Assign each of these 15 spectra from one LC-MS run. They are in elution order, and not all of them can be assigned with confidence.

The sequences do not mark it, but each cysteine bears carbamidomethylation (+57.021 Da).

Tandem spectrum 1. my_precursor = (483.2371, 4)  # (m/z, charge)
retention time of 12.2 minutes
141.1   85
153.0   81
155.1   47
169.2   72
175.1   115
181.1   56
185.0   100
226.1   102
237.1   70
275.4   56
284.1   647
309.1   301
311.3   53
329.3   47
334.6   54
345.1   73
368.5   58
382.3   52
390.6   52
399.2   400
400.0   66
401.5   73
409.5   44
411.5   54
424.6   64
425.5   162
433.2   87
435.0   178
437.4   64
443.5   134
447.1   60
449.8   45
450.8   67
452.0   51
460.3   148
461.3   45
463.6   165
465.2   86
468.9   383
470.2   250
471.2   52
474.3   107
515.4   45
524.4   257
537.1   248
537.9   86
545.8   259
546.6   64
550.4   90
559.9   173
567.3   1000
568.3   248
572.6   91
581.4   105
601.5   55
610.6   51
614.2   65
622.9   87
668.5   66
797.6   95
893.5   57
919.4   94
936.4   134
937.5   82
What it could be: {"(+43.01)-HVQRGDEAPGATTPASHR": "likely, 80%"}
Neutral mass: 1928.919 Da
Fragment assignments: 567.3 y5; 284.1 y5^2; 399.2 y3; 468.9 b8^2; 545.8 b10^2; 524.4 y11-H2O^2; 470.2 y4; 568.3 y5+i; 936.4 b8; 175.1 y1; 581.4 b11^2; 919.4 b8-NH3; 622.9 b12-H2O^2; 433.2 b7^2; 937.5 b8+i; 153.0 a1; 400.0 y3+i; 668.5 y6; 181.1 b1; 334.6 y6^2; 471.2 y4+i

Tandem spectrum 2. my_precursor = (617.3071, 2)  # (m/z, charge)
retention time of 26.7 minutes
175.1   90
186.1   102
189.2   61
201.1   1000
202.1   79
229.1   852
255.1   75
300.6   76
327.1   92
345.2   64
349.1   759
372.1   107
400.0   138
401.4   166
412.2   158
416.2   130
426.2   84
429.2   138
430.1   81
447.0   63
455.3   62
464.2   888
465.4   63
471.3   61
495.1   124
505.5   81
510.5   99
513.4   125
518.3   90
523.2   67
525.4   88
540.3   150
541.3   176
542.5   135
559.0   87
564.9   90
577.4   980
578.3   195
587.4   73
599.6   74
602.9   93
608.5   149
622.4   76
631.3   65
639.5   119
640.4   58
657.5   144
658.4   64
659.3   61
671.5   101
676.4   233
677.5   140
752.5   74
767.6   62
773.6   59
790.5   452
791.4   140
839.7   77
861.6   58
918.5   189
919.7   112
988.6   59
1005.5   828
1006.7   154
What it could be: {"VESGANVIN(+0.98)SSR": "near certain, 98%"}
Precursor error: -0.0 ppm
Protein: Elongation factor G (fusA, A9W4P8)
Neutral mass: 1232.600 Da
Order not shown by the fragments: V1-E2, G4-A5
Fragment assignments: 201.1 a2; 577.4 y5; 464.2 y4; 229.1 b2; 1005.5 y10; 349.1 y3; 790.5 y7; 676.4 y6; 578.3 y5+i; 918.5 y9; 541.3 b6-NH3; 1006.7 y10+i; 540.3 b6-H2O; 608.5 precursor-H2O^2; 657.5 b7; 791.4 y7+i; 416.2 a5; 175.1 y1; 426.2 b5-H2O; 752.5 b8-H2O; 345.2 a4; 988.6 y10-NH3

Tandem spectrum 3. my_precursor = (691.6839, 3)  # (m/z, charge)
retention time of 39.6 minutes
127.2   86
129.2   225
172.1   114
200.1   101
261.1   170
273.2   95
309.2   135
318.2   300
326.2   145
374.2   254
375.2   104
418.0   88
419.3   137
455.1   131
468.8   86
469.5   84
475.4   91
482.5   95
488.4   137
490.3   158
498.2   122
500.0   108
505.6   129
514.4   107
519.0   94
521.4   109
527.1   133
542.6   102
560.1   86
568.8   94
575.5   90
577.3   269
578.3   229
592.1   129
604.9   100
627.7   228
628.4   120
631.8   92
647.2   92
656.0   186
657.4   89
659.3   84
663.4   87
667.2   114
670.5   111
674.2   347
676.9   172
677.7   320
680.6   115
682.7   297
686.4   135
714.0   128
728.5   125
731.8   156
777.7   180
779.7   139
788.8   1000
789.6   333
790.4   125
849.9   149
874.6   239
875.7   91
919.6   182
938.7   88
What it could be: {"(+43.01)-GPKGDPGSKGETAATVSAPFR": "likely, 75%", "GPK(+43.01)GDPGSKGETAATVSAPFR": "long shot, 5%"}
The peaks do not settle the modification site.
Neutral mass: 2072.030 Da
Fragment assignments (best match): 788.8 y16^2; 577.3 y5 or b6-H2O; 874.6 y18^2; 919.6 y9; 490.3 y4; 326.2 b3; 419.3 y3; 309.2 b3-NH3 or b10^3; 498.2 b5; 575.5 y11^2; 938.7 y19^2

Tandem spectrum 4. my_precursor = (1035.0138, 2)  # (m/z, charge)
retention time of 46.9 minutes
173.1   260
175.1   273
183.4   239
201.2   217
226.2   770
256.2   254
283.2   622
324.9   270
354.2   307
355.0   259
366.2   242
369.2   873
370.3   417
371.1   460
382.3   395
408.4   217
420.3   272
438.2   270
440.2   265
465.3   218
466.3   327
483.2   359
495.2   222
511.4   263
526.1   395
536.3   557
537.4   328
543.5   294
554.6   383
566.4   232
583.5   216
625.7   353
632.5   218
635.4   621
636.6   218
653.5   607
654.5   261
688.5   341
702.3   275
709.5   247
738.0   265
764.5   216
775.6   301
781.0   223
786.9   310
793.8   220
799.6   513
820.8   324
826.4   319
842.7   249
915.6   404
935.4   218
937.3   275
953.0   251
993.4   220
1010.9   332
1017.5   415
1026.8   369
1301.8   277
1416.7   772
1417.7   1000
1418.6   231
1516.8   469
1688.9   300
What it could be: {"GPQVTAVN(+0.98)SVDTSTAEAAPPR": "very likely, 90%"}
Precursor error: +2.8 ppm
Neutral mass: 2068.013 Da
Order not shown by the fragments: G1-Q3, S9-E16
Fragment assignments: 369.2 y3; 1416.7 y14; 283.2 b3; 635.4 b7-H2O; 653.5 b7; 536.3 b6-H2O; 382.3 b4; 554.6 b6; 483.2 b5; 466.3 b5-NH3; 1301.8 y13; 175.1 y1; 440.2 y4; 511.4 y5; 654.5 b7+i; 465.3 b5-H2O; 636.6 b7-H2O+i

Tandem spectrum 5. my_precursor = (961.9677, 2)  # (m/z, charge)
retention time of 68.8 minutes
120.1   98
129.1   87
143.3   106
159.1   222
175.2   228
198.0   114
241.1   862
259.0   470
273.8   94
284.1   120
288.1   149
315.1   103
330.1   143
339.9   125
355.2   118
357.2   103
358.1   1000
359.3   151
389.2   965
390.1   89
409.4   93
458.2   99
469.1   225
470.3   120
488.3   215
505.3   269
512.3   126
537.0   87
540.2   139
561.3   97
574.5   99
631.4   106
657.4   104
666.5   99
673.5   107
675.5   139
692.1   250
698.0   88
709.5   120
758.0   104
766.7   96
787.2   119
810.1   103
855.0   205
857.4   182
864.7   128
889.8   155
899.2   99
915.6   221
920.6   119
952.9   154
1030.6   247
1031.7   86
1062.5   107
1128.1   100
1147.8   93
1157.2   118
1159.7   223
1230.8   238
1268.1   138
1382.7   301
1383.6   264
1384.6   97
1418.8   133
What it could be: {"(+43.01)-SQVFSTAEDNQNAVTIR": "very likely, 90%"}
Precursor error: +4.1 ppm
Protein: Chaperone protein DnaK (dnaK, A9W6R7)
Neutral mass: 1921.921 Da
Order not shown by the fragments: S1-Q2, N10-Q11, N12-V14
Fragment assignments: 358.1 b3; 389.2 y3; 241.1 b2-H2O; 259.0 b2; 505.3 b4; 1030.6 y9; 1230.8 y11; 175.2 y1; 1159.7 y10; 915.6 y8; 488.3 y4 or b4-NH3; 952.9 precursor-H2O^2; 359.3 b3+i; 288.1 y2; 330.1 a3; 1418.8 y13; 673.5 y6; 666.5 y12^2; 120.1 imm F; 390.1 y3+i; 1031.7 y9+i

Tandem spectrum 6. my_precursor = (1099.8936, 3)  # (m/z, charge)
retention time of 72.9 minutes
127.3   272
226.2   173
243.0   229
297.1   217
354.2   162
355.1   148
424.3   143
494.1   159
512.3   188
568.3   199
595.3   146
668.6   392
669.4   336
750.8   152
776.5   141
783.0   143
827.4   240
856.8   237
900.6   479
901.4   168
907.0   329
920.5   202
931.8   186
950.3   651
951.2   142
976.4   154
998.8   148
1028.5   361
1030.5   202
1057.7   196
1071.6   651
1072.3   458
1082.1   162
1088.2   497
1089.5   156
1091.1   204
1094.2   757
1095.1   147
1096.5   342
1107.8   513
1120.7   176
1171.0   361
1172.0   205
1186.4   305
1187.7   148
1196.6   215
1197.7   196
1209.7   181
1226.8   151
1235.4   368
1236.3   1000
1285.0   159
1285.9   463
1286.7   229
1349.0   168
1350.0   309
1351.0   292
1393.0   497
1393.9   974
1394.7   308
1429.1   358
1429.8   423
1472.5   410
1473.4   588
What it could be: {"GPAQSASEVEQASGVSVFRPDGSTAPDAPVIIR as its M+2 isotope": "very likely, 85%"}
Neutral mass: 3296.659 Da (M+2 peak)
Order not shown by the fragments: G1-A3, S5-A6, S7-E8, Q11-A12, S13-F18, R19-D21, G22-D27, P29-R33
Fragment assignments: 1071.6 y21^2; 1393.0 y27^2; 668.6 y6; 1235.4 y24^2; 1171.0 y23^2; 1350.0 b28^2; 827.4 b9; 856.8 y16^2 or y25^3; 1196.6 y12; 1197.7 y12+i; 512.3 b6; 226.2 b3; 354.2 b4; 494.1 b6-H2O; 1285.0 y25^2; 783.0 y15^2; 424.3 b5-NH3

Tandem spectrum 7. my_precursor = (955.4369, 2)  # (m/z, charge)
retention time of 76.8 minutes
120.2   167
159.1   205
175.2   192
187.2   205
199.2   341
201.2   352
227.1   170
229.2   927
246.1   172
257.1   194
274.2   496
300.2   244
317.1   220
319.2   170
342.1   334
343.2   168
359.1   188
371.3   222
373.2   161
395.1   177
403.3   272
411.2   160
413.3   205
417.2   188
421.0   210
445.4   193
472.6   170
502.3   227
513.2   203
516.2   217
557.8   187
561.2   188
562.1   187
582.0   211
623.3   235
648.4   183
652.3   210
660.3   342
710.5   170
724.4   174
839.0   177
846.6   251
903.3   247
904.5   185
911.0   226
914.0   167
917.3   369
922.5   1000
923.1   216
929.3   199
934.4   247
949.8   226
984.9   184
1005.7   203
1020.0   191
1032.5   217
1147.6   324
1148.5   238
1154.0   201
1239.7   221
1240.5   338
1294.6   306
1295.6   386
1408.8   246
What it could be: {"VELCLFDDAGENEIER as its M+1 isotope": "near certain, 99%"}
Protein: Glycogen debranching enzyme (glgX, A0A1S1P9I3)
Neutral mass: 1908.859 Da (M+1 peak)
Order not shown by the fragments: V1-E2, G10-E11, N12-E13, I14-E15
Fragment assignments: 229.2 b2; 917.3 y8; 201.2 a2; 660.3 y5; 342.1 b3; 1147.6 y10; 1294.6 y11; 846.6 y7; 1148.5 y10+i; 502.3 b4; 1032.5 y9; 175.2 y1; 417.2 y3; 120.2 imm F

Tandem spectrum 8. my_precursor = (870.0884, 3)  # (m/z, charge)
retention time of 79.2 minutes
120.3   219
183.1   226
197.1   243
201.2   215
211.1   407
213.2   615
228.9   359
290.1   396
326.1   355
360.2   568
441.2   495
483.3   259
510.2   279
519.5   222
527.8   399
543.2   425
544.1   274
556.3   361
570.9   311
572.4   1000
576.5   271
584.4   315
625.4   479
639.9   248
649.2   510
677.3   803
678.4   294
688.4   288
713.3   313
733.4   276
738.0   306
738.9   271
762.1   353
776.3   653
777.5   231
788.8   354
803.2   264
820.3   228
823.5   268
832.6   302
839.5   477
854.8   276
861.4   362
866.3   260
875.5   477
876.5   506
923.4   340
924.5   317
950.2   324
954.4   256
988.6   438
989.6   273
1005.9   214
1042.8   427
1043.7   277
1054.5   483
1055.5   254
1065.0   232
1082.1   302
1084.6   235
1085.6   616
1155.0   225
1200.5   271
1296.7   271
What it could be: {"AFRDCDGTMLEINPLVVTK(+43.01)DDR": "very likely, 90%"}
Precursor error: +0.5 ppm
Protein: Succinate--CoA ligase [ADP-forming] subunit beta (mtkA, A0A1S1P402)
Neutral mass: 2607.243 Da
Order not shown by the fragments: A1-T8, I12-N13, K19-D20, D21-R22
Fragment assignments: 677.3 y5; 776.3 y6; 1085.6 y9; 649.2 b11^2; 1054.5 b9; 875.5 y7; 988.6 y8; 527.8 b9^2; 290.1 y2; 923.4 b8; 584.4 b10^2; 678.4 y5+i; 989.6 y8+i; 576.5 y4; 1055.5 b9+i; 639.9 b11-H2O^2; 777.5 y6+i

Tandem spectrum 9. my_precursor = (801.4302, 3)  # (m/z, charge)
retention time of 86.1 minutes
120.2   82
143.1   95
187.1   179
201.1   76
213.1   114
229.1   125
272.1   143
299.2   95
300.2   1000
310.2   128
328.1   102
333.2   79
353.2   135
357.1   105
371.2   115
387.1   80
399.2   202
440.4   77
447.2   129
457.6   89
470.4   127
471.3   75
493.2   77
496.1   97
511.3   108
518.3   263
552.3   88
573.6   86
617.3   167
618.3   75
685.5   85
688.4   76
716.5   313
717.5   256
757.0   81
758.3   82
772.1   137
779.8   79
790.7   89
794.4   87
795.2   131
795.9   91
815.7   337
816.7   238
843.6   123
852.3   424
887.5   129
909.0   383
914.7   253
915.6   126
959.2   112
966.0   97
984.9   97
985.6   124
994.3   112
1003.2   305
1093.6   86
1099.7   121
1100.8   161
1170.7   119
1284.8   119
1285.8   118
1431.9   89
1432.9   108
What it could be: {"ADLVSTLN(+0.98)GVFNANAVVVVAHYK": "likely, 80%", "ADLVSTLNGVFN(+0.98)ANAVVVVAHYK": "long shot, 15%"}
The peaks do not settle the modification site.
Protein: Large ribosomal subunit protein uL10 (rplJ, A9W8N6)
Neutral mass: 2401.269 Da
Fragment assignments (best match): 300.2 b3; 852.3 y16^2; 909.0 y17^2; 815.7 y7; 716.5 y6; 518.3 y4; 914.7 y8; 399.2 b4; 187.1 b2; 617.3 y5; 272.1 a3; 447.2 y3; 310.2 y2; 915.6 y8+i; 985.6 y9; 1099.7 y10; 1170.7 y11; 1284.8 y12; 1285.8 y12+i; 371.2 a4; 959.2 y18^2; 511.3 y14^3; 1431.9 y13; 794.4 y15^2 or b16^2; 120.2 imm F; 493.2 y9^2; 618.3 y5+i

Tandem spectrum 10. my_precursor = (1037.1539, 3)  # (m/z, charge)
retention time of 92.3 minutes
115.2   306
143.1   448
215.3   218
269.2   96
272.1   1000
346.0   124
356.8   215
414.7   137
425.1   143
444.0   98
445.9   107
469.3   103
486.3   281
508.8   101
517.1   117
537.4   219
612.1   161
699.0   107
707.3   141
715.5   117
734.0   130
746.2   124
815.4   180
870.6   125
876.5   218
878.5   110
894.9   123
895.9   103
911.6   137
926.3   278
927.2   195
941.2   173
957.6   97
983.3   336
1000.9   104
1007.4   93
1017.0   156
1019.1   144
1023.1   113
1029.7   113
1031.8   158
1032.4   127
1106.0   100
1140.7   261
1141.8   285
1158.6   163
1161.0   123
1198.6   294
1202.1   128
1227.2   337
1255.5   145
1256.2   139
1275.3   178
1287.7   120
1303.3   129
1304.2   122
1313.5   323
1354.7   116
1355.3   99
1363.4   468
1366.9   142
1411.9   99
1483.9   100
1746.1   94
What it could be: {"(+43.01)-VEITDGGDSDILTGDQIDRTELADFNEK": "toss-up, 40%"}
Neutral mass: 3108.440 Da
Fragment assignments: 272.1 b2; 1363.4 y25^2; 143.1 b1; 983.3 y17^2; 115.2 a1; 1198.6 y21^2; 486.3 b4; 926.3 y16^2; 1140.7 y20^2; 537.4 y4; 612.1 y10^2 or y16-H2O^3; 1255.5 y23^2; 1032.4 b10; 715.5 b7; 269.2 y4^2

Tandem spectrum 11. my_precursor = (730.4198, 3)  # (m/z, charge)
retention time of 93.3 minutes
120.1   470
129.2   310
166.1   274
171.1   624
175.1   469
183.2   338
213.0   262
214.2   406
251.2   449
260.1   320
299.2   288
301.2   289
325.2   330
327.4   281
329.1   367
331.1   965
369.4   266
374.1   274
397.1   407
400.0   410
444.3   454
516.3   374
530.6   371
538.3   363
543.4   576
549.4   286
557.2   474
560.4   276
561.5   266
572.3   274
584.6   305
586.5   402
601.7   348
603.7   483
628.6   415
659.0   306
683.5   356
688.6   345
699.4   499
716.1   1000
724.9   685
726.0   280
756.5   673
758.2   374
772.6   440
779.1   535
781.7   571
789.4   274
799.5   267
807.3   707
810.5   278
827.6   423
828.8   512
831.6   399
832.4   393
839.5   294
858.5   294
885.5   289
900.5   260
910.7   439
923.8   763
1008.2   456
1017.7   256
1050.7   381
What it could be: {"(+43.01)-LGIPLREVEVLEGIAPERR": "likely, 80%"}
Neutral mass: 2188.238 Da
Fragment assignments: 331.1 y2; 781.7 b14^2; 557.2 y4; 175.1 y1; 1008.2 b18^2; 214.2 b2; 1050.7 b9; 129.2 a1; 299.2 a3; 327.4 b3; 166.1 y2^2

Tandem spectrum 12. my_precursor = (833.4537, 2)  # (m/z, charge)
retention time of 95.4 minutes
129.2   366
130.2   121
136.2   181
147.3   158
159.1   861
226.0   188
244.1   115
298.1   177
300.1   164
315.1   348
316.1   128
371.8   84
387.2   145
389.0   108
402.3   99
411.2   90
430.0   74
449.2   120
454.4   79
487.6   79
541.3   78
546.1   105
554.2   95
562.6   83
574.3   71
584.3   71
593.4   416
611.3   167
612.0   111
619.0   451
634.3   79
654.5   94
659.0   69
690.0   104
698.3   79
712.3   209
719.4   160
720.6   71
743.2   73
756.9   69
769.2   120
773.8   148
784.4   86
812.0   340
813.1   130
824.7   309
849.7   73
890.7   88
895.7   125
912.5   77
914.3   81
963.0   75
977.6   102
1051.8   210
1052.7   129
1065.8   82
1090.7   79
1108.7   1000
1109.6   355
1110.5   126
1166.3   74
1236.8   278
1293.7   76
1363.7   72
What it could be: {"(+43.01)-SLWKGPFVDGYLLK": "very likely, 85%"}
Precursor error: +0.1 ppm
Protein: Small ribosomal subunit protein uS19 (rpsS, A9W4Q5)
Neutral mass: 1664.893 Da
Order not shown by the fragments: S1-L2, F7-D9, G10-Y11
Fragment assignments: 1108.7 y10; 159.1 imm W; 619.0 y11^2; 593.4 y5; 129.2 y1-H2O; 1109.6 y10+i; 824.7 precursor-H2O^2; 1236.8 y11; 1051.8 y9; 712.3 b6; 226.0 b2-H2O; 136.2 imm Y; 147.3 y1; 1052.7 y9+i; 244.1 b2; 546.1 y10-H2O^2; 402.3 a3; 1090.7 y10-H2O; 541.3 b4-NH3; 1293.7 b11

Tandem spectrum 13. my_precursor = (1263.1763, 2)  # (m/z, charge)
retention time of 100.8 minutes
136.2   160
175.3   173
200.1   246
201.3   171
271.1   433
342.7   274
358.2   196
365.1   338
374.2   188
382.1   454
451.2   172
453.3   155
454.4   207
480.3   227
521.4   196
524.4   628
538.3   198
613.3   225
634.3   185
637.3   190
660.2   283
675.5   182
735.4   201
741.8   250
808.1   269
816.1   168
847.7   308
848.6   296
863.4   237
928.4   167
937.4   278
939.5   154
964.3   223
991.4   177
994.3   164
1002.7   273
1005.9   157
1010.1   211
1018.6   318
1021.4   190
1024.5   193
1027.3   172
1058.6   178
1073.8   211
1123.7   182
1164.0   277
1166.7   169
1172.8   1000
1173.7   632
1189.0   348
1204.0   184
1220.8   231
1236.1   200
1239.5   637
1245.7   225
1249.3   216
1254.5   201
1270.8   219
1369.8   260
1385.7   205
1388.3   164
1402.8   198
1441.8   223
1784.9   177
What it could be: {"AQAQASLAGLDLAAAPVEPLLAYDR as its M+1 isotope": "very likely, 85%"}
Neutral mass: 2524.338 Da (M+1 peak)
Order not shown by the fragments: A1-Q2, Q4-L7, A8-L12, P16-E18, P19-L20, A22-D24
Fragment assignments: 1172.8 y10; 1173.7 y10+i; 524.4 y4; 382.1 b4-NH3; 271.1 b3; 847.7 y7; 200.1 b2; 1385.7 y13; 637.3 y5; 175.3 y1; 928.4 y18^2; 136.2 imm Y; 453.3 y3 or b5-NH3

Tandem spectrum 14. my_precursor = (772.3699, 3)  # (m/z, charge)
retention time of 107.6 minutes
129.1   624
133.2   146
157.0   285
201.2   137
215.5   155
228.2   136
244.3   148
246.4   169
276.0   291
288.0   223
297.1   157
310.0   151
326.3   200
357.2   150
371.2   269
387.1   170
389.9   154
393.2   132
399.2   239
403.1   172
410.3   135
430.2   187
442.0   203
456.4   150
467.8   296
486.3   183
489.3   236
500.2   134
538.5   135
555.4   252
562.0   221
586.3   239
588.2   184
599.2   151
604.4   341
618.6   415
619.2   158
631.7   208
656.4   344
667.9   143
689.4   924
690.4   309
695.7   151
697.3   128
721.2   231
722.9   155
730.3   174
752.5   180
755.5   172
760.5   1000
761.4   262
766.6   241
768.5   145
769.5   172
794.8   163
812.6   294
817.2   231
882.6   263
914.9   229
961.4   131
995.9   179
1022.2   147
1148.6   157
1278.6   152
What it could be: {"(+43.01)-IGQNVQEIIECDLAAENEAR": "very likely, 90%"}
Precursor error: +0.8 ppm
Protein: Bacterioferritin (bfr, A0A1S1P7U4)
Neutral mass: 2314.088 Da
Order not shown by the fragments: I1-N4, I8-E10, C11-L13, N17-R20
Fragment assignments: 760.5 y7; 689.4 y6; 129.1 a1; 618.6 y5; 690.4 y6+i; 812.6 b7; 761.4 y7+i; 555.4 b5; 766.6 precursor-H2O^3; 489.3 y4; 817.2 y14^2; 752.5 y13^2; 769.5 b13-H2O^2; 1148.6 y10; 456.4 b4; 228.2 y2-H2O

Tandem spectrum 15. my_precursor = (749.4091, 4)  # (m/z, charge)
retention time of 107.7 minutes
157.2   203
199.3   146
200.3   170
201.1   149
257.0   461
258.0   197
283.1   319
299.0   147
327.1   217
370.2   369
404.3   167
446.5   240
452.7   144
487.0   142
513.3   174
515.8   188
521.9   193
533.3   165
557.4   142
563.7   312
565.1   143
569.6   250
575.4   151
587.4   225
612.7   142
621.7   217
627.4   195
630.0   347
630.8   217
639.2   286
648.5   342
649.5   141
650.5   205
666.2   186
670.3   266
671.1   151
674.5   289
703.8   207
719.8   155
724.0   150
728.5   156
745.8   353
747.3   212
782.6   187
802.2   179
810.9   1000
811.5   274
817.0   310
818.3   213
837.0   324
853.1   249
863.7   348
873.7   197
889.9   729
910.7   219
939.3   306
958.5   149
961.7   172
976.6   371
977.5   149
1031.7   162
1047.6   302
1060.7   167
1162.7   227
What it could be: {"(+43.01)-NNIHIIDLAQTVPALHAALQAVSDTVAR": "long shot, 25%"}
Neutral mass: 2993.607 Da
Fragment assignments: 810.9 y16^2; 976.6 b8; 863.7 b7; 648.5 y6; 1047.6 b9; 639.2 b11^2; 446.5 y4; 910.7 y18^2; 157.2 y1-H2O; 977.5 b8+i; 649.5 y6+i

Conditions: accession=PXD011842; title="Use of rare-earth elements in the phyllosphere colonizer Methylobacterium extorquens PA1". Species sampled: Methylorubrum extorquens PA1. Recorded for this sample: strain: PA1; material: bacterial cells. The sample was digested using trypsin. Instrument: Orbitrap Fusion (fragmentation by HCD). Fragment masses are of low resolution, good to about 0.5 m/z.